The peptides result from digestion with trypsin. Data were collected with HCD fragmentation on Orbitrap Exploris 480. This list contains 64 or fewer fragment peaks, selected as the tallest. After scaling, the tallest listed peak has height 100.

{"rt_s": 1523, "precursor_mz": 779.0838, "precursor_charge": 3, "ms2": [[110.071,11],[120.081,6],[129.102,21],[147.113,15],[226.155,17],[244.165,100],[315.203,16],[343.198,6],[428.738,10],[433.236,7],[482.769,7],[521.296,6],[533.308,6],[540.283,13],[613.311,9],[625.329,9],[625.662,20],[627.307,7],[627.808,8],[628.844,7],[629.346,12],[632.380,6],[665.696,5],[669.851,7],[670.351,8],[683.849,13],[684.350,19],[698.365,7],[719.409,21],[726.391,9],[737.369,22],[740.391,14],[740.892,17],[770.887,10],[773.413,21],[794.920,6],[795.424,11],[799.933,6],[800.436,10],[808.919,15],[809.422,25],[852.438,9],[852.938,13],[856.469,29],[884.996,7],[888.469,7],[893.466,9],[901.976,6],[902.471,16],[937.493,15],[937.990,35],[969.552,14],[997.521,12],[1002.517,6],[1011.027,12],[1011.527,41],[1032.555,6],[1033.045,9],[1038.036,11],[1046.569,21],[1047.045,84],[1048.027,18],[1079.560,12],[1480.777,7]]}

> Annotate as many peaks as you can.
{"147.113": "y1+ +K", "244.165": "y2+ +P", "315.203": "y3+ +A", "533.308": "y5+ +AF", "632.380": "y6+ +V", "719.409": "y7+ +S", "856.469": "y8+ +H", "428.738": "y8++", "969.552": "y9+ +L", "628.844": "y11++ +C[+71.0371]L", "799.933": "y14++ +KVD", "521.296": "b4+", "737.369": "b6+ +TD", "433.236": "b7++ +K", "482.769": "b8++ +V", "1079.560": "b9+ +D", "540.283": "b9++", "627.307": "b10++ +C[+71.0371]", "683.849": "b11++ +L", "740.391": "b12++ +L", "808.919": "b13++ +H", "852.438": "b14++ +S", "901.976": "b15++ +V", "937.493": "b16++ +A", "1011.027": "b17++ +F", "129.102": "y1-H2O+", "226.155": "y2-H2O+", "120.081": "b2-NH3++", "893.466": "b15-NH3++", "1002.517": "b17-NH3++", "1038.036": "b18-NH3++", "773.413": "precursor-NH3+++", "343.198": "internal DKV", "110.071": "imm. H", "627.808": "b10++ isotope", "684.350": "b11++ isotope", "740.892": "b12++ isotope", "800.436": "y14++ isotope", "809.422": "b13++ isotope", "852.938": "b14++ isotope"}

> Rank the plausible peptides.
#1 VRQHTDKVDC[+71.0371]LLHSVAFAPK - fairly confident, 90%

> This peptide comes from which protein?
Enoyl-[acyl-carrier-protein] reductase [NADH] (Amuc_1642, B2UM18), residues 82 to 101.

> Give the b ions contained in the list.
b4, b6, b7, b8, b9, b10, b11, b12, b13, b14, b15, b16 and b17.

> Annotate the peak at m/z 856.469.
The m/z 856.469 peak is y8+, meaning the last 8 residues (HSVAFAPK), charge 1+.

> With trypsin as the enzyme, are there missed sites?
The count is 2, after R2 and K7.